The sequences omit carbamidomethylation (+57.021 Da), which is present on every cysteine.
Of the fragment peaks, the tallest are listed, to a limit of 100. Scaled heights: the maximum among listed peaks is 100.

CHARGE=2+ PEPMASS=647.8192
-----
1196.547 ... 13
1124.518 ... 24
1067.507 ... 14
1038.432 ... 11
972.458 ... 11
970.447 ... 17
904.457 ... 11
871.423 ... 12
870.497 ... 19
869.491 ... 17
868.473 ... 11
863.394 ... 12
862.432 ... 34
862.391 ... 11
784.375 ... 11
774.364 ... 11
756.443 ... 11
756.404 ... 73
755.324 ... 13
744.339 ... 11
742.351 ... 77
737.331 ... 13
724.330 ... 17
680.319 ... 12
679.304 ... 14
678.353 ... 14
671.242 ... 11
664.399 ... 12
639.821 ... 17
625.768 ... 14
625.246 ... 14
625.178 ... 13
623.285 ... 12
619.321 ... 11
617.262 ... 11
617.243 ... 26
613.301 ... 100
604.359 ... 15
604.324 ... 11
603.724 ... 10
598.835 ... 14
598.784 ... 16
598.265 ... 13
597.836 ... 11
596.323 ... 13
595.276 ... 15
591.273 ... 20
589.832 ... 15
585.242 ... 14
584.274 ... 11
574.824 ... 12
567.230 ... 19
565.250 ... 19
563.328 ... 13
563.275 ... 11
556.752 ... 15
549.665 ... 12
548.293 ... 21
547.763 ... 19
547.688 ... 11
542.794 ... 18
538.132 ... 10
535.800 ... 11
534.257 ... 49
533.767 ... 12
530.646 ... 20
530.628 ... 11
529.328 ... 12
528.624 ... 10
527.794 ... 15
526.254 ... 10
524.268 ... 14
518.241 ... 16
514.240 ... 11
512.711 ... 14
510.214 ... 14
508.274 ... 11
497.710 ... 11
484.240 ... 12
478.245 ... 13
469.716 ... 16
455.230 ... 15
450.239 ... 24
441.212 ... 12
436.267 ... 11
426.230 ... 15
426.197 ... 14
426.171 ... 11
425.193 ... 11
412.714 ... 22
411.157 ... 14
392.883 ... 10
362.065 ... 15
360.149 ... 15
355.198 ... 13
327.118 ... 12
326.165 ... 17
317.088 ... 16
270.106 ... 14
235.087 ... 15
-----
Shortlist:
* VAGPDLEYFQR (0.99)
Mods: none; Theoretical neutral mass: 1293.6354 Da; Error: -8.9 ppm; Explained intensity: 20%; Bonds covered: 6 of 10; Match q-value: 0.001; Neutral mass: 1293.624 Da; Cleavage: one end was not made by the enzyme
Fragment assignments: 450.239 [y(3)], 613.301 [y(4)], 742.351 [y(5)], 970.447 [y(7)], 1067.507 [y(8)], 534.257 [y(8)^2], 1124.518 [y(9)], 724.330 [y(5)-H2O]

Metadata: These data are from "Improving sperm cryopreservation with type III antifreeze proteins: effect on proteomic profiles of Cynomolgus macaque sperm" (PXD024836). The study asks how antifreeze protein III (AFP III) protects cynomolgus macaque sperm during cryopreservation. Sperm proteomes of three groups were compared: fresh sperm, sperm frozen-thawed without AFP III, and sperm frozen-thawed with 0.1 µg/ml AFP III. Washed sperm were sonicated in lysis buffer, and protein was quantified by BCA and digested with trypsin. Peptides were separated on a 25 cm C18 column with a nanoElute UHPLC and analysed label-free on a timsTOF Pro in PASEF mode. Protease used: trypsin. The mass spectrometer used for acquisition was timsTOF Pro.